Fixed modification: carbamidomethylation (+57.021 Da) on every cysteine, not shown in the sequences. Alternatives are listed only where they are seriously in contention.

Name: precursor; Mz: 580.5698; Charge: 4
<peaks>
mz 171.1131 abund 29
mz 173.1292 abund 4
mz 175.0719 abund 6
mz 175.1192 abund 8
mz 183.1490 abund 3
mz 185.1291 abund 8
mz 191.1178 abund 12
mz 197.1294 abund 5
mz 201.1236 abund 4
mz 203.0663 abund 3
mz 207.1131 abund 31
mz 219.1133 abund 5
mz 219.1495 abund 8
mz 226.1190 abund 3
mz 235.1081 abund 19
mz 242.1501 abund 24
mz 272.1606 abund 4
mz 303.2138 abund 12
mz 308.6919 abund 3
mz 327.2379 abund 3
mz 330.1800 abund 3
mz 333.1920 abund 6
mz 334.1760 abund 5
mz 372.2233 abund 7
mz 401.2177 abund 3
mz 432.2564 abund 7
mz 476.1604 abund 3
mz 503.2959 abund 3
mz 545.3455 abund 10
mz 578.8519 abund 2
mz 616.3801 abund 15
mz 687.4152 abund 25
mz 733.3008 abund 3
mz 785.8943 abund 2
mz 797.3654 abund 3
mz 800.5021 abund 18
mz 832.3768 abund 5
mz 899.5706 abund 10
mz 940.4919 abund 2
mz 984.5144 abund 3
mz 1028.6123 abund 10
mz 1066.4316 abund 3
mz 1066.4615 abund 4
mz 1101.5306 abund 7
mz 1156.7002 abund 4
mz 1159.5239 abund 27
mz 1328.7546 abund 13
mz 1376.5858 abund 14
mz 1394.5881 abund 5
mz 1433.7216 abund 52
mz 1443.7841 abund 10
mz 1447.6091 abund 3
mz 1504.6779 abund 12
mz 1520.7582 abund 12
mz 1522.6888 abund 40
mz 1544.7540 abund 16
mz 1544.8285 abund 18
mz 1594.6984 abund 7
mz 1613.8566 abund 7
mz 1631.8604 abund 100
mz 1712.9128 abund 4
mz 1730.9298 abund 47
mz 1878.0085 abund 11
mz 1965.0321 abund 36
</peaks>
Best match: GLAISFVSTDGDKEVLAAIEKR [99%]
Mass error: +0.8 ppm | Cleavages seen: 19 of 21 | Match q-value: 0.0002 | Order not shown by the fragments: G1-L2, G11-D12
Peak annotations:
175.1192	y(1) +R
303.2138	y(2) +K
432.2564	y(3) +E
545.3455	y(4) +I
616.3801	y(5) +A
308.6919	y(5)^2
687.4152	y(6) +A
800.5021	y(7) +L
899.5706	y(8) +V
1028.6123	y(9) +E
1156.7002	y(10) +K
578.8519	y(10)^2
1328.7546	y(12) +GD
1443.7841	y(13) +D
1544.8285	y(14) +T
1631.8604	y(15) +S
1730.9298	y(16) +V
1878.0085	y(17) +F
1965.0321	y(18) +S
171.1131	b(2) +GL
242.1501	b(3) +A
1613.8566	y(15)-H2O
1712.9128	y(16)-H2O
173.1292	int IS-CO
185.1291	int LA
201.1236	int IS
207.1131	int SF-CO
235.1081	int SF
272.1606	int AIS
334.1760	int SFV

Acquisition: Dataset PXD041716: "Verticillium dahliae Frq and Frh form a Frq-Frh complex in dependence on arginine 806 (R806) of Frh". The origin of the sample is Verticillium dahliae JR2. Sample details: strain: JR2; material: mycelium; medium: simulated xylem medium; time: 2 days; extract: GFP pull-down eluate. Protease used: trypsin. The experiment used Q Exactive HF as its mass spectrometer. Fragment m/z values are singly charged equivalents where a charge could be assigned, and as recorded otherwise.